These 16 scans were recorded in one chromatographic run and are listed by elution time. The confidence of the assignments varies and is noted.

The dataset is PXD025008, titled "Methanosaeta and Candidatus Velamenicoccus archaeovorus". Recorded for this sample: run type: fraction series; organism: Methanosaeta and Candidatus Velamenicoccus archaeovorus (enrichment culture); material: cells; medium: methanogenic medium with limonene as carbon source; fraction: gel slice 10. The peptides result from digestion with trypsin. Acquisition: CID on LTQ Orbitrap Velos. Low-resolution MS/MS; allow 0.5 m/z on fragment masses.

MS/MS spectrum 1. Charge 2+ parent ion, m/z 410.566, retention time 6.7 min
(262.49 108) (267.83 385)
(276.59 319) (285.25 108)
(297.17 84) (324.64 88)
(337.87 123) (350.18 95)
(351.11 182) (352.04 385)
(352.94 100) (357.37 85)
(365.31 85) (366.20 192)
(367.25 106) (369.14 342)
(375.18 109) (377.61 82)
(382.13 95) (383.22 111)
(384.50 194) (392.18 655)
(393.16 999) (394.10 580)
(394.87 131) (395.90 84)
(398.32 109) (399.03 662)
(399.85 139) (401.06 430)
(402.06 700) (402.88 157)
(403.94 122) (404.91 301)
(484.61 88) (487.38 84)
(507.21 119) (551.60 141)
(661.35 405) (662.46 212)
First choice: unidentified

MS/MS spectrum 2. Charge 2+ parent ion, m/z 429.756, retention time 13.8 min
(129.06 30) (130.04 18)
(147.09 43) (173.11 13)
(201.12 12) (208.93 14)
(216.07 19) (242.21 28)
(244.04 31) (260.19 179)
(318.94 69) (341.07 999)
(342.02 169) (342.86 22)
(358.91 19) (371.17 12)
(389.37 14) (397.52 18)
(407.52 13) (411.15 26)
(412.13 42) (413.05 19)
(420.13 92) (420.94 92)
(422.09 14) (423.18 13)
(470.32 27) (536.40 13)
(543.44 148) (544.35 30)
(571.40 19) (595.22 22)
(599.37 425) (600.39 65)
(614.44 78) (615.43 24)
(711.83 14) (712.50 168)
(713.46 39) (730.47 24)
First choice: ALREELK
Confidence in the match: 65%
Not ruled out: n/a
Marked peaks: 147.09 y1, 260.19 y2, 341.07 b3, 470.32 b4, 599.37 b5, 712.50 b6, 129.06 y1-18, 242.21 y2-18, 600.39 b5+i, 713.46 b6+i

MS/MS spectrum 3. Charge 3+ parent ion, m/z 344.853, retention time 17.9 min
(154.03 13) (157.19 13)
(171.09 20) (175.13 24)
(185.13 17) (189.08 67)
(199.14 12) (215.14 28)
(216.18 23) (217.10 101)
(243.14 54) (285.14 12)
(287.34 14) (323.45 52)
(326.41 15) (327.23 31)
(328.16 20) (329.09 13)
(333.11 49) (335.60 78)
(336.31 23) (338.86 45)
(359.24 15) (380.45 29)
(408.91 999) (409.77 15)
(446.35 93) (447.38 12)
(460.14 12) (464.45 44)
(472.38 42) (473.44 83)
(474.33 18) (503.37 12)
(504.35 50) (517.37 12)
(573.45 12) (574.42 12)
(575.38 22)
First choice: SEGIRDSIR
Confidence in the match: 85%
Not ruled out: n/a
Formula: C41H73N15O16
Bond coverage: 4 of 8
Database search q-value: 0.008
Marked peaks: 175.13 y1, 380.45 y6^2, 408.91 y7^2, 473.44 y8^2, 217.10 b2, 189.08 a2

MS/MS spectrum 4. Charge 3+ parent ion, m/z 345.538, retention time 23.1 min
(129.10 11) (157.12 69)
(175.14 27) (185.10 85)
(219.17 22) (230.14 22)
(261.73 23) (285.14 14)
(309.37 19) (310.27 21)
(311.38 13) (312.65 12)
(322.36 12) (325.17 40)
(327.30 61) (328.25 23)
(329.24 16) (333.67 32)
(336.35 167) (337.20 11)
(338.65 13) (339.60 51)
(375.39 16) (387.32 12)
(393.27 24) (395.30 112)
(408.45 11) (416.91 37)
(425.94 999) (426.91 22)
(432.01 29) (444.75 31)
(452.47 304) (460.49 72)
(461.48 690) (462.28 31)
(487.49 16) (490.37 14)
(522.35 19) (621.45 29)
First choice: LATKVEAFR
Confidence in the match: 98%
Not ruled out: n/a
Formula: C47H79N13O13
Bond coverage: 6 of 8
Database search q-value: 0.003
Marked peaks: 175.14 y1, 393.27 y3, 261.73 y4^2, 621.45 y5, 425.94 y7^2, 461.48 y8^2, 185.10 b2, 452.47 y8-18^2

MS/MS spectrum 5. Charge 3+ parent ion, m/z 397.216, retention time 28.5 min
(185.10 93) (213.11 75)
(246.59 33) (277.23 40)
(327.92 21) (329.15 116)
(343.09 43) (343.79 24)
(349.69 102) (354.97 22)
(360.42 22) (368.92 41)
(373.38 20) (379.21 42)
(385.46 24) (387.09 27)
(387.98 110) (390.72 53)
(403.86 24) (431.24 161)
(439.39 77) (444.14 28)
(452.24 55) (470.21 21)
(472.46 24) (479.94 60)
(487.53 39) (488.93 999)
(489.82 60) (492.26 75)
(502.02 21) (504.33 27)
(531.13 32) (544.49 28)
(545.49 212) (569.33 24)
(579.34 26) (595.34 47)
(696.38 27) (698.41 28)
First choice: ARLEVEYPGR
Confidence in the match: 65%
Not ruled out: n/a
Marked peaks: 329.15 y3, 492.26 y4, 470.21 b4, 569.33 b5, 698.41 b6, 349.69 b6^2, 431.24 b7^2, 479.94 b8^2, 452.24 b4-18

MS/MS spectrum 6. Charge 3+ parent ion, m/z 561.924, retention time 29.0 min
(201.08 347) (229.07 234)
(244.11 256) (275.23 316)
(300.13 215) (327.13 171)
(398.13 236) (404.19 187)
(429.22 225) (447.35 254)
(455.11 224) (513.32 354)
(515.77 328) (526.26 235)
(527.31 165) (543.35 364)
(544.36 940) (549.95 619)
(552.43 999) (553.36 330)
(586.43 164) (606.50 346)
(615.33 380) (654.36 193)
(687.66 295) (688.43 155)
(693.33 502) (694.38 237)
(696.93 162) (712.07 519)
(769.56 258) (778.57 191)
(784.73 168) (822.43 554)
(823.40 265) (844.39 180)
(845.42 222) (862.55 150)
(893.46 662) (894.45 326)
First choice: no peptide assigned

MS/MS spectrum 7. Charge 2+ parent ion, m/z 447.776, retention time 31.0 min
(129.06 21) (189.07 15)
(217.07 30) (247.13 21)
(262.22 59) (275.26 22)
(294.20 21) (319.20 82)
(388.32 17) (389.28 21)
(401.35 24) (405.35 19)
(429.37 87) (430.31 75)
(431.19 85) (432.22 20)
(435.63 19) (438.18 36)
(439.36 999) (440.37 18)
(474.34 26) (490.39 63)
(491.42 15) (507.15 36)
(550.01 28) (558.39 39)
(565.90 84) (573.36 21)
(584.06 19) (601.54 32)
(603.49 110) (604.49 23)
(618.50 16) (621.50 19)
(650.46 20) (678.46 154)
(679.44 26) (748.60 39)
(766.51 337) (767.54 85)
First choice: KYLPVFK
Confidence in the match: 80%
Not ruled out: n/a
Marked peaks: 294.20 y2, 490.39 y4, 603.49 y5, 766.51 y6, 405.35 b3, 601.54 b5, 748.60 b6, 275.26 b2-17, 388.32 b3-17, 491.42 y4+i, 604.49 y5+i, 767.54 y6+i

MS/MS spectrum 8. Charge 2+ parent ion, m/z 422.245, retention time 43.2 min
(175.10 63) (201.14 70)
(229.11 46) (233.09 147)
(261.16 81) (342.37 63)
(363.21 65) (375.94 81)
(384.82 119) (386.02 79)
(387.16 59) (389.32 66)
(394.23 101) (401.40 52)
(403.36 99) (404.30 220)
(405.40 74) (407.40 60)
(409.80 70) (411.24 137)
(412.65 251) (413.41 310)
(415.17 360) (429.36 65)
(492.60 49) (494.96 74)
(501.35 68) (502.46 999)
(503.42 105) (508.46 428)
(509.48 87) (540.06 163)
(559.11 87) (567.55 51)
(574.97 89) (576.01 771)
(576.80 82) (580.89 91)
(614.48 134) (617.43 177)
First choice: unidentified

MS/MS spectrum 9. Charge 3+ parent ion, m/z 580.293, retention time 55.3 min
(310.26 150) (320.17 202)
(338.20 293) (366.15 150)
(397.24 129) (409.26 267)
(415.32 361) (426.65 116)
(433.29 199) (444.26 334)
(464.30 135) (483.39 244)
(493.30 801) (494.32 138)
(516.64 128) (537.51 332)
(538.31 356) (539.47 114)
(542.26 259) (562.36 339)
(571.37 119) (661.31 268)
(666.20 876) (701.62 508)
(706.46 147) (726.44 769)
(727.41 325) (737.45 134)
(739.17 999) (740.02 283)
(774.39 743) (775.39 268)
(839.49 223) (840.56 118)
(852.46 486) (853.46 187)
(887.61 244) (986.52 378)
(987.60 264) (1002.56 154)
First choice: unidentified

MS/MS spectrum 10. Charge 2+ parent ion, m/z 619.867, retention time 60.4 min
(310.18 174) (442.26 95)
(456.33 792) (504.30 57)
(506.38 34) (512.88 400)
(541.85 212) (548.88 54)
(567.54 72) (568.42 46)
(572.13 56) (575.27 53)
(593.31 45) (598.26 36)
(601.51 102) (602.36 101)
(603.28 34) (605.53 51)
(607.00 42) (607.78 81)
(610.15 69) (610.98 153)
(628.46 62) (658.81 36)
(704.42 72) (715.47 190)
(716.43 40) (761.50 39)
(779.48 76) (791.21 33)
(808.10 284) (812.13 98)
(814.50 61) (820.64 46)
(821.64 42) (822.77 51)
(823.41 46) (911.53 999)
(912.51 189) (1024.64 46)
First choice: LTIPVSWPVAR
Confidence in the match: 98%
Not ruled out: n/a
Formula: C59H95N15O14
Bond coverage: 6 of 10
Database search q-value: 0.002
Marked peaks: 442.26 y4, 628.46 y5, 715.47 y6, 814.50 y7, 911.53 y8, 456.33 y8^2, 1024.64 y9, 512.88 y9^2, 310.18 b3-18, 506.38 b5-18, 593.31 b6-18, 779.48 b7-18, 610.98 p-18^2, 716.43 y6+i, 912.51 y8+i

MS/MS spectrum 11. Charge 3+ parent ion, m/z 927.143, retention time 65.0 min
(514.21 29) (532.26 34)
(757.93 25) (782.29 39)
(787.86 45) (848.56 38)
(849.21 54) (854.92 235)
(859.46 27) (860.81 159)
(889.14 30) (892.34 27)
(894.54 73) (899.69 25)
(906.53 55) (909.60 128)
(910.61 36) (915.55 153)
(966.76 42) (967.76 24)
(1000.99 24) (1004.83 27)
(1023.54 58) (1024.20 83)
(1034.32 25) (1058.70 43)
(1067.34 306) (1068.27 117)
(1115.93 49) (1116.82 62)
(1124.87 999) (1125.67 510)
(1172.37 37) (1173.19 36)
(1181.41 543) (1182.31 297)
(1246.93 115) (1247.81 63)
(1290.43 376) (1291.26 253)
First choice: VTSMIDSNDTLEFLVNTNATKPQIK
Confidence in the match: 90%
Not ruled out: n/a
Formula: C120H199N31O42S
Bond coverage: 8 of 24
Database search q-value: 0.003
Marked peaks: 899.69 y8, 966.76 y17^2, 1023.54 y18^2, 1067.34 y19^2, 1124.87 y20^2, 1181.41 y21^2, 1246.93 y22^2, 1290.43 y23^2, 860.81 y23^3, 532.26 b5, 848.56 b8, 514.21 b5-18, 854.92 y23-17^3 or y23-18^3

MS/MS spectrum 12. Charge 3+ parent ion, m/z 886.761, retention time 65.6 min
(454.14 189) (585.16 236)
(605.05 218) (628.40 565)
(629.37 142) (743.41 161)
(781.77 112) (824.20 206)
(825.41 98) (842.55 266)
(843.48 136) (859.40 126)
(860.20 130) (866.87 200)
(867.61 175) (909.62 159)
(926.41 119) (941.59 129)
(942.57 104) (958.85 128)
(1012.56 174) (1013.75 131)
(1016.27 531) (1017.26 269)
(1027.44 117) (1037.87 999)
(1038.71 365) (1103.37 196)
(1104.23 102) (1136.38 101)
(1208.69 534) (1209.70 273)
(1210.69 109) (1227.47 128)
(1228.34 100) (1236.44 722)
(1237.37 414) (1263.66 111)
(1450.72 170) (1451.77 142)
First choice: not identified

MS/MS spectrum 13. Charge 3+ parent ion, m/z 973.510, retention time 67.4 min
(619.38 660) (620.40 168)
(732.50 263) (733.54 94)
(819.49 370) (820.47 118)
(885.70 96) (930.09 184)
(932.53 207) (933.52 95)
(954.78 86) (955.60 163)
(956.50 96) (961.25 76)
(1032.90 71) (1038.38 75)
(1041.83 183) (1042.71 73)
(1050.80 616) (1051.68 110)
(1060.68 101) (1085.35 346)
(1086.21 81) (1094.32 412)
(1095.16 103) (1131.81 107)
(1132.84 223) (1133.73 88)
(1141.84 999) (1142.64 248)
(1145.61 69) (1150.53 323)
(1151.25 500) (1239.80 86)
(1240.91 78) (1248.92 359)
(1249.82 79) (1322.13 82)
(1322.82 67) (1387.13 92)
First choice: unknown

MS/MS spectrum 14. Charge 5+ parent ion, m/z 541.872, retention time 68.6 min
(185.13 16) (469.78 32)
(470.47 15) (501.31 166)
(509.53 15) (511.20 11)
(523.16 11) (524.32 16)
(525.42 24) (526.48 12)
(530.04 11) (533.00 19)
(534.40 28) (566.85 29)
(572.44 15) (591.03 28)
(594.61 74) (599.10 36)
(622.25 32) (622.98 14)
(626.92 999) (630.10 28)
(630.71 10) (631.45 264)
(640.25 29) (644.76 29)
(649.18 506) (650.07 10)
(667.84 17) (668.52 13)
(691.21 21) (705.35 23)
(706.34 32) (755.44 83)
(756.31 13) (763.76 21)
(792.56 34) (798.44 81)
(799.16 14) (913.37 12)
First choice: LAEEFDLHKIEAELEGAEYNKEK
Confidence in the match: 98%
Not ruled out: n/a
Formula: C120H185N29O42
Bond coverage: 9 of 22
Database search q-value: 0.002
Marked peaks: 469.78 y8^2, 534.40 y9^2, 591.03 y10^2, 691.21 y12^2, 630.10 y16^3, 706.34 y18^3, 798.44 y20^3, 705.35 b6, 599.10 b10^2, 763.76 b13^2, 501.31 y4-17, 626.92 b17-18^3, 755.44 y13^2 or y19^3

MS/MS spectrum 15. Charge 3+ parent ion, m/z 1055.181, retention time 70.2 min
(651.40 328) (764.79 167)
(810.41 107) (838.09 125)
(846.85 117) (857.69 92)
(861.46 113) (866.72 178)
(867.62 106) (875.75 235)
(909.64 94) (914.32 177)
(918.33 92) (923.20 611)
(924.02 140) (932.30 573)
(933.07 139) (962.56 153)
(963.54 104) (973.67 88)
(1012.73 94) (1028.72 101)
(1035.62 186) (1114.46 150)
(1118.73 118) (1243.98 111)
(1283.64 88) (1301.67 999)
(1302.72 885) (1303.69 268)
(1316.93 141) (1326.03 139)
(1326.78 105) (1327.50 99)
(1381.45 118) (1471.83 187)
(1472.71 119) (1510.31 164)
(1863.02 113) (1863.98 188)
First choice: unassigned

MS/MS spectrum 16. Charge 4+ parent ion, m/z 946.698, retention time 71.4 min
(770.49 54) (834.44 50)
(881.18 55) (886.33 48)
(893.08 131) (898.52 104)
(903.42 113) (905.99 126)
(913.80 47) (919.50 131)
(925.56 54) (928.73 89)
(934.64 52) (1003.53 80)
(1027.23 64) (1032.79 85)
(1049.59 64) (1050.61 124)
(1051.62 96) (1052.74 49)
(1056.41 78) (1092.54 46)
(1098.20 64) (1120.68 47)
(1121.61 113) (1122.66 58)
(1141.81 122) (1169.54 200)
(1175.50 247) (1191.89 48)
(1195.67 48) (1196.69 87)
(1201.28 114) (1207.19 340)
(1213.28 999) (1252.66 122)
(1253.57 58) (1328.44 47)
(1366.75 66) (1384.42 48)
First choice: no confident match